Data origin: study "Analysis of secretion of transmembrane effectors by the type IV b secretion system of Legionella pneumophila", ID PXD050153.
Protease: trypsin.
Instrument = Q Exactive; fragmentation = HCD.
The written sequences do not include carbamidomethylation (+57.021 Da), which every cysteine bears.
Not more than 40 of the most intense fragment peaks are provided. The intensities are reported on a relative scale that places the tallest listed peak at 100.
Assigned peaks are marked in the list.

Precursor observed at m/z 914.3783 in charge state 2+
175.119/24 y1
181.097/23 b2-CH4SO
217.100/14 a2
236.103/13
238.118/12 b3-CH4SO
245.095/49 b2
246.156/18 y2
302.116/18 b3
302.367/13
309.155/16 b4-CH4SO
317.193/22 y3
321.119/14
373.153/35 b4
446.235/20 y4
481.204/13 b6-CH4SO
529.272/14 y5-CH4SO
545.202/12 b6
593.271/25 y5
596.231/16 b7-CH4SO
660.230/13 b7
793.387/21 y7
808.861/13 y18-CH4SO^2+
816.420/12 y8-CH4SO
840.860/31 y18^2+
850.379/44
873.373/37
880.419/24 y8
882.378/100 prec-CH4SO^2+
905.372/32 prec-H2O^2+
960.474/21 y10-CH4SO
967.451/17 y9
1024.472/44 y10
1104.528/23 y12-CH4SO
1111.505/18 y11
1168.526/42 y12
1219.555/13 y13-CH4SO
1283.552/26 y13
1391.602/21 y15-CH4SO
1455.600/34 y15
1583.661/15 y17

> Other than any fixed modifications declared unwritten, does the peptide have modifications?
Yes; oxidation on M1 and oxidation on M15.

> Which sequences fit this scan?
M[Oxidation]PGAGDDGSGSSSIM[Oxidation]EAAR - confident, 99%

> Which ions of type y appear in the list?
y1, y2, y3, y4, y5, y7, y8, y9, y10, y11, y12, y13, y15, y17 and y18.

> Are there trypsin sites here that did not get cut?
Zero.